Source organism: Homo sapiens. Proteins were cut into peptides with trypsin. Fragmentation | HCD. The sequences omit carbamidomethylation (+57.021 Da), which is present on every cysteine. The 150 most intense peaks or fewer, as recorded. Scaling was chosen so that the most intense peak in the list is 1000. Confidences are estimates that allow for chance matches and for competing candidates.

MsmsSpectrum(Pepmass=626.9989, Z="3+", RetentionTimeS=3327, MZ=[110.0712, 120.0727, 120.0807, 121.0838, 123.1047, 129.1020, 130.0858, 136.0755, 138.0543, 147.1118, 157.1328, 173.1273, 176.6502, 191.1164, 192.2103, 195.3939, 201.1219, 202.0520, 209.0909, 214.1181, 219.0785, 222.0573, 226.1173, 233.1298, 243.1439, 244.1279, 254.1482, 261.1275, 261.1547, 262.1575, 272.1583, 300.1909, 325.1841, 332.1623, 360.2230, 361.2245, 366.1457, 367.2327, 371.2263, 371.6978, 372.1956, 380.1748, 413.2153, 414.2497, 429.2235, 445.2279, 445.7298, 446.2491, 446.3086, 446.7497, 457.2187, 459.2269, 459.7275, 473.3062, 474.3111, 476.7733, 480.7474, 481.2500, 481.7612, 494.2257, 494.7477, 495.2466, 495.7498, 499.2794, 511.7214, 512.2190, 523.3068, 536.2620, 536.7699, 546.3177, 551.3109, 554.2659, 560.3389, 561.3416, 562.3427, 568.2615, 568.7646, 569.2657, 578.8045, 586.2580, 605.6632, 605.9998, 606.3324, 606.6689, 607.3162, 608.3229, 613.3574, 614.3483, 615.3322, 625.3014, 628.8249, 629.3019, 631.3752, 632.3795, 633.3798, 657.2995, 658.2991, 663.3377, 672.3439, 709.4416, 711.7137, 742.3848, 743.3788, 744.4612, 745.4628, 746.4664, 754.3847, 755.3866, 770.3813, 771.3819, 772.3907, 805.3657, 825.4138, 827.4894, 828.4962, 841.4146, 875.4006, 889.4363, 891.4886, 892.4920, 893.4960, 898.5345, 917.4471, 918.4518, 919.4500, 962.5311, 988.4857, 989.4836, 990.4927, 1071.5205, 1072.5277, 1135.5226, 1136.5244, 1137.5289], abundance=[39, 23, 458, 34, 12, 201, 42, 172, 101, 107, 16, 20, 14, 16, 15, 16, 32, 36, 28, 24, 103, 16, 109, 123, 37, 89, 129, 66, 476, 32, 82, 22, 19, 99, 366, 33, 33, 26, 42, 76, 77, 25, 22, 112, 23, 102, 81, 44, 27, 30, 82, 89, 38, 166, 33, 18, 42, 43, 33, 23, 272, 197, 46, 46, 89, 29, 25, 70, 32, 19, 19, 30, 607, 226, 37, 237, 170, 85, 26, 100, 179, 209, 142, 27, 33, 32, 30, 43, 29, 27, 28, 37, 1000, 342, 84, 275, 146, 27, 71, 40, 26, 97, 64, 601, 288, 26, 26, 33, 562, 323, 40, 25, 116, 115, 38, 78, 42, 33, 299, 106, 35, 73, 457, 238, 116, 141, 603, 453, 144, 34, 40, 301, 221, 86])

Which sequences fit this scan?
YGVHEAIFAM[Oxidation]LASIVNK, near certain, 99%

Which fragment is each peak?
y1 147.1118
y2 261.1547
y3 360.2230
y4 473.3062
y5 560.3389
y6 631.3752
y7 744.4612
y8 891.4886
y8(2+) 446.2491
y9 962.5311
b4 457.2187
b5 586.2580
b6 657.2995
b7 770.3813
b8 917.4471
b8(2+) 459.2269
b9 988.4857
b9(2+) 494.7477
b10 1135.5226
b10(2+) 568.2615
y1-H2O 129.1020
y1-NH3 130.0858
y2-H2O 243.1439
y2-NH3 244.1279
y5-NH3(2+) 272.1583
y6-H2O 613.3574
y6-NH3 614.3483
y8-CH4SO(2+) 414.2497
y9-CH4SO 898.5345
b10-CH4SO 1071.5205
a4 429.2235
a6 629.3019
a7 742.3848
prec-CH4SO(3+) 605.6632
internal SI-CO 173.1273
internal SI 201.1219
internal VN 214.1181
internal AM[Oxidation] 219.0785
internal M[Oxidation]L-CO 233.1298
internal M[Oxidation]L 261.1275
internal SIV 300.1909
internal AM[Oxidation]L 332.1623
internal FAM[Oxidation] 366.1457
internal ASIV 371.2263
Imm-H 110.0712
Imm-F 120.0807
Imm-Y 136.0755
Imm-F iso1 121.0838
y2 iso1 262.1575
y3 iso1 361.2245
y8(2+) iso1 446.7497
b8(2+) iso1 459.7275
y4 iso1 474.3111
b9(2+) iso1 495.2466
b9(2+) iso2 495.7498
y5 iso1 561.3416
y5 iso2 562.3427
b10(2+) iso1 568.7646
b10(2+) iso2 569.2657
prec-CH4SO(3+) iso1 605.9998
prec-CH4SO(3+) iso2 606.3324
prec-CH4SO(3+) iso3 606.6689
y6 iso1 632.3795
y6 iso2 633.3798
b6 iso1 658.2991
y7 iso1 745.4628
y7 iso2 746.4664
b7 iso1 771.3819
b7 iso2 772.3907
y8 iso1 892.4920
y8 iso2 893.4960
b8 iso1 918.4518
b8 iso2 919.4500
b9 iso1 989.4836
b9 iso2 990.4927
b10-CH4SO iso1 1072.5277
b10 iso1 1136.5244
b10 iso2 1137.5289

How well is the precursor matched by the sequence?
Taking 626.9976 as the calculated m/z, the error equals +2.1 ppm.

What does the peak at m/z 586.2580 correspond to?
The peak at m/z 586.2580 is b5: the first 5 residues (YGVHE), charge 1+.

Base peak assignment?
What appears at m/z 631.3752 is y6, namely the last 6 residues (ASIVNK), charge 1+.

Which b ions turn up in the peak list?
b4, b5, b6, b7, b8, b9 and b10.